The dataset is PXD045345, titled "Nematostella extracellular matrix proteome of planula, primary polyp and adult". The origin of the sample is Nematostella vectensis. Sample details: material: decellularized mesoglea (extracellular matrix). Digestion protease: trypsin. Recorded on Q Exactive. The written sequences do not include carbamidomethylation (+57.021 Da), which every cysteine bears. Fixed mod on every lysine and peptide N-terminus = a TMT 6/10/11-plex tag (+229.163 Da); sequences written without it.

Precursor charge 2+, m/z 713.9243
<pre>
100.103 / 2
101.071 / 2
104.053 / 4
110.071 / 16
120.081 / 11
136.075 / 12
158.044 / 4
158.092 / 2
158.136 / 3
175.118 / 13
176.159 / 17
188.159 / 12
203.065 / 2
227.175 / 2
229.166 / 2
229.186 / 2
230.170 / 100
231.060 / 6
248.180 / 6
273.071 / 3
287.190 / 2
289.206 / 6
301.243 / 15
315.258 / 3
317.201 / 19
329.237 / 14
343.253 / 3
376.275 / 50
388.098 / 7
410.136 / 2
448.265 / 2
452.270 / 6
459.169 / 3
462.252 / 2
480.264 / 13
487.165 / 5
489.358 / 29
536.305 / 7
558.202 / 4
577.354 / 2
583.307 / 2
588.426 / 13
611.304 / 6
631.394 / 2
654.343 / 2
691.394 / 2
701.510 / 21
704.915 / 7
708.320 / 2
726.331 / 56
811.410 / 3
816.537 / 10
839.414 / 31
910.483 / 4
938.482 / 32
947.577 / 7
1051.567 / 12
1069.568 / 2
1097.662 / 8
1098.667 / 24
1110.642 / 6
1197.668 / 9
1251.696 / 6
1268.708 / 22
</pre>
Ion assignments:
376.275	y(1) +K
489.358	y(2) +I
588.426	y(3) +V
701.510	y(4) +L
816.537	y(5) +D
947.577	y(6) +M
1110.642	y(7) +Y
317.201	b(1) +S
480.264	b(2) +Y
611.304	b(3) +M
726.331	b(4) +D
839.414	b(5) +L
938.482	b(6) +V
1051.567	b(7) +I
462.252	b(2)-H2O
708.320	b(4)-H2O
289.206	a(1)
452.270	a(2)
583.307	a(3)
910.483	a(6)
704.915	precursor-H2O^2+
410.136	internal YMD
104.053	immonium M
136.075	immonium Y
230.170	tag ion
What it could be:
1. SYMDLVIK 99%
Mods: only the fixed ones
Elemental formula: C60[13C]8H113N11[15N]2O17S
Precursor error: +2.3 ppm
Share of listed intensity explained: 64%
Bond coverage: 7 of 7
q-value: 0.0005
Source protein: malate synthase (NEMVEDRAFT_v1g107098, A7S756)
Location: 295-302
Stretches of unproven order: none